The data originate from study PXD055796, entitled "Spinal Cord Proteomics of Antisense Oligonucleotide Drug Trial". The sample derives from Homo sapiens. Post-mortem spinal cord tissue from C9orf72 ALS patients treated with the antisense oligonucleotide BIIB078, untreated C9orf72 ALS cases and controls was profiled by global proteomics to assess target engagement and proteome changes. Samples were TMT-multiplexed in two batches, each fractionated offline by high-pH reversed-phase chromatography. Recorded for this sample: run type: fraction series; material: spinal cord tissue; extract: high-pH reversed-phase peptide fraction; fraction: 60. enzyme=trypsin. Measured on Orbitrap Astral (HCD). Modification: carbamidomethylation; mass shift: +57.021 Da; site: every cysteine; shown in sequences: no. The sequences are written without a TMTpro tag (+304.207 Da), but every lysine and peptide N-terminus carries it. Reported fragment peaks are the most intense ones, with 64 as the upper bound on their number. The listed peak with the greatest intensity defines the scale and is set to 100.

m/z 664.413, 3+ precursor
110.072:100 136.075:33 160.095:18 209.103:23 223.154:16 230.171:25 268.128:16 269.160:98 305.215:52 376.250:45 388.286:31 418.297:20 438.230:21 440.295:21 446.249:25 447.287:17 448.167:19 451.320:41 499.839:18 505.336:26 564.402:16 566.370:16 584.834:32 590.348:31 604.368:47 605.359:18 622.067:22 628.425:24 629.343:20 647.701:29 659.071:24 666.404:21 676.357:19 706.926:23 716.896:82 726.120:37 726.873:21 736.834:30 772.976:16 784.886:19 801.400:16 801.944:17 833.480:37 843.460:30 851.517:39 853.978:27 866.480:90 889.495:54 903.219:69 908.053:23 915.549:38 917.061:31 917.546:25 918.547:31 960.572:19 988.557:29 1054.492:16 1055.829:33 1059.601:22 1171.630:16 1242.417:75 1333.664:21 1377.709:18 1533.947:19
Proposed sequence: AAFKIWSQK
Match probability: 90%
Not ruled out: none
Mods: only the fixed ones
Formula: C76[13C]21H154N16[15N]6O21
Calculated mass: 1990.2186 Da
Bonds covered: 5 of 8
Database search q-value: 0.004
Precursor neutral mass: 1990.217 Da
Residues whose order the peaks leave open: F3-W6
Fragment ions: {"cleaved tag": 305.215, "b(1)": 376.250, "b(2)": 447.287, "y(1)": 451.320, "a(3)": 566.370, "y(3)": 666.404, "b(7)^2": 706.926, "y(7)^2": 772.976}